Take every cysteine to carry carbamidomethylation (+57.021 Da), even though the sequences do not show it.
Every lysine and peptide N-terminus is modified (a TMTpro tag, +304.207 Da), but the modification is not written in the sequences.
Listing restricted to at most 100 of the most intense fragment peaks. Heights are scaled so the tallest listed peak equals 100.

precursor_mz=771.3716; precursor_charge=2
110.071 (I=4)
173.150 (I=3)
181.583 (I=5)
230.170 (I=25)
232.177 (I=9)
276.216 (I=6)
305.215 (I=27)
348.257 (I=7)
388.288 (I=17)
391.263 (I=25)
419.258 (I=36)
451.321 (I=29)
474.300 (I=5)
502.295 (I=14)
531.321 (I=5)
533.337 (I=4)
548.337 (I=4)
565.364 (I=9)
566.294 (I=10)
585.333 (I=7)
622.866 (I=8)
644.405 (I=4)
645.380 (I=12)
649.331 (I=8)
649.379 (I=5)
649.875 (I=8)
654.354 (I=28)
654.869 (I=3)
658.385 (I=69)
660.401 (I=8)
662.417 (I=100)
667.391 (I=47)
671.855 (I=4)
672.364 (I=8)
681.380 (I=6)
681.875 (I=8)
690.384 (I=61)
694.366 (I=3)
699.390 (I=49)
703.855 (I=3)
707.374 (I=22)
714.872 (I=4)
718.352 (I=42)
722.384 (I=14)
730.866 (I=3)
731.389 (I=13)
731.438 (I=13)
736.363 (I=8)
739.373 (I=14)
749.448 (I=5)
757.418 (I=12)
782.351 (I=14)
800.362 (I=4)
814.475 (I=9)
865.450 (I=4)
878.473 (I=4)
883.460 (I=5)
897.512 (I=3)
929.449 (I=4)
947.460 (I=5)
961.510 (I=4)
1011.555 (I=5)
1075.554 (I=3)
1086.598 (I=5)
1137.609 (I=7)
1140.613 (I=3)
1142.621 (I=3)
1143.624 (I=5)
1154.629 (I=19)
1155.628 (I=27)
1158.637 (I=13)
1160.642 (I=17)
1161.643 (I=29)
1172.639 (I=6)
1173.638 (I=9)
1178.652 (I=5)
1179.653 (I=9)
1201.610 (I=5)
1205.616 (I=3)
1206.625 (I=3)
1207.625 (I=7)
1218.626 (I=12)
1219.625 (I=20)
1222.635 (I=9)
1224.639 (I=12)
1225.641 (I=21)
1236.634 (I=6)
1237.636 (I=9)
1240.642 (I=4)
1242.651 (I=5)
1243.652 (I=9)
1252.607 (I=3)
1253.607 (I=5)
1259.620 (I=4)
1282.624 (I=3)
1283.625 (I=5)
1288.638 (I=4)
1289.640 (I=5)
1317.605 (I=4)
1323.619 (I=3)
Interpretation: NM(+15.99)M(+15.99)S(+79.97)PNK 0.99
PTMs: oxidation on M2, oxidation on M3 and phosphorylation on S4; Chemical formula: C48[13C]14H107N12[15N]4O22PS2; Theoretical neutral mass: 1540.7276 Da; Precursor mass error: +0.7 ppm; Matched intensity: 27%; Organism: Plasmodium falciparum; Measured neutral mass: 1540.729 Da
Marked peaks:
- 662.417: y3
- 419.258: b1
- 451.321: y1
- 305.215: whole tag
- 391.263: a1
- 739.373: parent-CH4SO 2+
- 782.351: b4-H3PO4
- 722.384: parent-H3PO4 2+
- 502.295: b2-CH4SO
- 731.438: y4-H3PO4
- 566.294: b2
- 565.364: y2
- 649.331: b3-CH4SO
- 644.405: y3-H2O
- 878.473: y5-H3PO4
- 548.337: y2-NH3

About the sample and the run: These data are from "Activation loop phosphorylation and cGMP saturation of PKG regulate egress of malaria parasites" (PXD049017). Sampled organism(s): Plasmodium falciparum 3D7. Sample details: strain: 3D7; material: schizonts; treatment: compound 2 for 2 h then washout for 15 min; extract: phosphopeptides (SMOAC TiO2 and Fe-NTA), high pH reversed-phase fraction; tmt mix: PKG-GFP control, pkg T695A and pkg T695E lines (rapamycin treated), 3 biological x 2 technical replicates; fraction: 4. Protein cleavage by trypsin. How were the spectra acquired? On Orbitrap Eclipse, using HCD.